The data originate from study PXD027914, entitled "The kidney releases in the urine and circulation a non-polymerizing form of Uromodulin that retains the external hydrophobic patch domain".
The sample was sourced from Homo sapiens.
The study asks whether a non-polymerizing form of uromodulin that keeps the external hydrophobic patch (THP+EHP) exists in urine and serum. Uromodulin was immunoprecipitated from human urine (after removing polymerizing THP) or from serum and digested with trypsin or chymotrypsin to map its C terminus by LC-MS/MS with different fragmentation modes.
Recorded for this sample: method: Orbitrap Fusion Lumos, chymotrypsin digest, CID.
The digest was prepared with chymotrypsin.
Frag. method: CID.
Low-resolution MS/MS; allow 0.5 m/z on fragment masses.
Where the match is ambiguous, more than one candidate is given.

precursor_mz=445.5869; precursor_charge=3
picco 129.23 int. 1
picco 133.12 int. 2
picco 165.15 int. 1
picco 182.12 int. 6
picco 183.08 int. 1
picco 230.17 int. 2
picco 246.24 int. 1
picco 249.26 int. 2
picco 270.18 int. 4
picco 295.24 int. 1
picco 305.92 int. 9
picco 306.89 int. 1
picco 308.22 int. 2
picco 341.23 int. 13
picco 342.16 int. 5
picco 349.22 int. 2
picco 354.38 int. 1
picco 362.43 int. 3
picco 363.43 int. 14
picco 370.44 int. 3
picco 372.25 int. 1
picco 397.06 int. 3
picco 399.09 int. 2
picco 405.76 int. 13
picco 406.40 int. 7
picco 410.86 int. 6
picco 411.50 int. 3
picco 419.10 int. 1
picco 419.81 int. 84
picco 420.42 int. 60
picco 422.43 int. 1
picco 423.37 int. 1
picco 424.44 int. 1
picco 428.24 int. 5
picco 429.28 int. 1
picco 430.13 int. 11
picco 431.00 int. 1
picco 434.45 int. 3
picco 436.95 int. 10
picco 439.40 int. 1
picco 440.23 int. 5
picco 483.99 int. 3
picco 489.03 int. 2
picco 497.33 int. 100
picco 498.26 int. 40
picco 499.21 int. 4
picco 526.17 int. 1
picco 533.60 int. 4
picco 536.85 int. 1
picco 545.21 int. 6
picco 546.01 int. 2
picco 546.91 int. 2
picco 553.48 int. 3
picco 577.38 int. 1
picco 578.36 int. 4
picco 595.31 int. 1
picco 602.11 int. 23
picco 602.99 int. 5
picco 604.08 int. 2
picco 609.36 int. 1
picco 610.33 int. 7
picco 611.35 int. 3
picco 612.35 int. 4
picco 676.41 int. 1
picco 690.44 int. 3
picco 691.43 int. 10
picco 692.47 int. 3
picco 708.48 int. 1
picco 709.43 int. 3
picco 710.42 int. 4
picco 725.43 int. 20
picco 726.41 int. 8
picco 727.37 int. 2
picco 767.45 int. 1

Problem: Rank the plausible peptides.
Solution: TKAPVDLLGVAHN - near certain

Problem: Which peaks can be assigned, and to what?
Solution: b5 or y5 497.33 | y8²⁺ or b8²⁺ 419.81 | b12²⁺ 602.11 | b7 725.43 | b7²⁺ 363.43 | y3 341.23 | y6²⁺ 305.92 | b7+i 726.41 | y6 610.33 | y4 440.23 | y2 270.18 | b6 612.35 | y11²⁺ 553.48 | y7²⁺ 362.43 | y6+i 611.35